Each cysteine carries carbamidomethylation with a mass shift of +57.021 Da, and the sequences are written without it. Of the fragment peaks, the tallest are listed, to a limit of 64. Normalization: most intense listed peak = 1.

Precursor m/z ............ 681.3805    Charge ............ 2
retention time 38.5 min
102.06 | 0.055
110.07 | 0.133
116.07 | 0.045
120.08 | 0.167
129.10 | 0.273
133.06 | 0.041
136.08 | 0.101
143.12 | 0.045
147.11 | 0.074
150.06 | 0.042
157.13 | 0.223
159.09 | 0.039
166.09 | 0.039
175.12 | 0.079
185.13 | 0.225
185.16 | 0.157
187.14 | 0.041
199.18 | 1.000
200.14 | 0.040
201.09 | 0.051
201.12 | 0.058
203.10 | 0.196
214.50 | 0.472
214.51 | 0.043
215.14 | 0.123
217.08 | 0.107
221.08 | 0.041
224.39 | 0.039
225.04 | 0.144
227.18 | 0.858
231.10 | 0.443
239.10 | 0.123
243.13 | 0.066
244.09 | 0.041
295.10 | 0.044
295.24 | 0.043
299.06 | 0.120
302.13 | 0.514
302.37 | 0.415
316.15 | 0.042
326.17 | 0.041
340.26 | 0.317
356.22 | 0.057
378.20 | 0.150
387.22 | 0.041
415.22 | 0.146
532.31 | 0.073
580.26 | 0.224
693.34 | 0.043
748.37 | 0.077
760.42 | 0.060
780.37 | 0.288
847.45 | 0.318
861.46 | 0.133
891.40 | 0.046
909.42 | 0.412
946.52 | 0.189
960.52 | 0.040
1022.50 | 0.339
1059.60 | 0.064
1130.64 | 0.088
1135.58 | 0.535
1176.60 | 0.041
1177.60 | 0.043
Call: LILLESISDSSGK
Estimated probability: 0.99
PTMs: none | Theoretical neutral mass: 1360.7450 Da | Error: +1.1 ppm | Cleavages seen: 8 of 12 | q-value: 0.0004
Peak labels:
mz,ion
147.11,y1
378.20,y4
580.26,y6
693.34,y7
780.37,y8
909.42,y9
1022.50,y10
1135.58,y11
227.18,b2
340.26,b3
129.10,y1-H2O
891.40,y9-H2O
199.18,a2
201.12,internal SI
215.14,internal LE-CO
217.08,internal ES
243.13,internal LE
316.15,internal ISD
356.22,internal LLE
102.06,immonium E

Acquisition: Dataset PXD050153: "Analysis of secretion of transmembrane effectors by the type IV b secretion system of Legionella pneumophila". The specimen is from Legionella pneumophila. Protease for the digest: trypsin. Precursors were fragmented using HCD; instrument: Q Exactive.